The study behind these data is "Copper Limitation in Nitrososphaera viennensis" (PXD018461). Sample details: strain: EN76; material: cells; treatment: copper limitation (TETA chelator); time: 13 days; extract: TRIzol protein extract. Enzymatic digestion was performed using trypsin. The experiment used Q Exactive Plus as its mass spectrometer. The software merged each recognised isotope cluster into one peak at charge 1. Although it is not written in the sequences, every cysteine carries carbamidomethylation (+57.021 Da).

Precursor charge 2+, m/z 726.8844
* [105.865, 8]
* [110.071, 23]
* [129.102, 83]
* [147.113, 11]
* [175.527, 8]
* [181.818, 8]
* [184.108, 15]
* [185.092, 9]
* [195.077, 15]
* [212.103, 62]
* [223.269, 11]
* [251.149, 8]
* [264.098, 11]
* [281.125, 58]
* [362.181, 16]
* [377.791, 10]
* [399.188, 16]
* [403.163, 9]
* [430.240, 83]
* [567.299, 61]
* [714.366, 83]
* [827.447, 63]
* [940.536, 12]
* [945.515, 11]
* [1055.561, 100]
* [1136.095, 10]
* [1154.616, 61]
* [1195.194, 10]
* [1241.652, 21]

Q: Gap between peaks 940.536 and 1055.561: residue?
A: Here the gap is 115.025, a match for aspartate (D) with its residue mass of 115.027.

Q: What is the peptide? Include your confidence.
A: NPSVDIIFHPTGR
Probability correct: 99%

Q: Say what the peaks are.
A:
110.071	imm(H)
184.108	a2
185.092	PS internal
195.077	b2-NH3
212.103	b2
281.125	b3-H2O
399.188	PSVD internal
430.240	y4
567.299	y5
714.366	y6
827.447	y7
940.536	y8
1055.561	y9
1241.652	y11